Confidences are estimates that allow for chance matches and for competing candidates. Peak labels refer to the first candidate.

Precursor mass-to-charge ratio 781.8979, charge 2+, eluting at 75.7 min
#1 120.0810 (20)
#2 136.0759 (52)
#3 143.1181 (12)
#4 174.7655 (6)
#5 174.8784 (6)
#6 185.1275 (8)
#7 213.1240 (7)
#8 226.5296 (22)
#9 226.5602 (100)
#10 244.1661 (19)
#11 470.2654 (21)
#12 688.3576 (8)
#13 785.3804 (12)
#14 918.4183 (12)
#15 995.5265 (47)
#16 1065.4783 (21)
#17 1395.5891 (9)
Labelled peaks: imm. Y 136.0759, y(8) 995.5265, y(4) 470.2654, y(2) 244.1661, y(6) 785.3804, b(2) 185.1275
Matches:
1) LAYGYPLWEPEPK (90%)
Molecular formula: C77H107N15O20 | Matched intensity: 42% | Cleavages seen: 5 of 12 | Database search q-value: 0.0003 | From protein: Uncharacterized protein (FOMPIDRAFT_1050779, S8E7H3) | Residues: 17-29

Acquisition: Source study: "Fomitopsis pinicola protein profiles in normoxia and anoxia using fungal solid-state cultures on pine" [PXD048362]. The sample was obtained from Fomitopsis pinicola. Proteolysis: trypsin. The measurements were made on Orbitrap Exploris 480.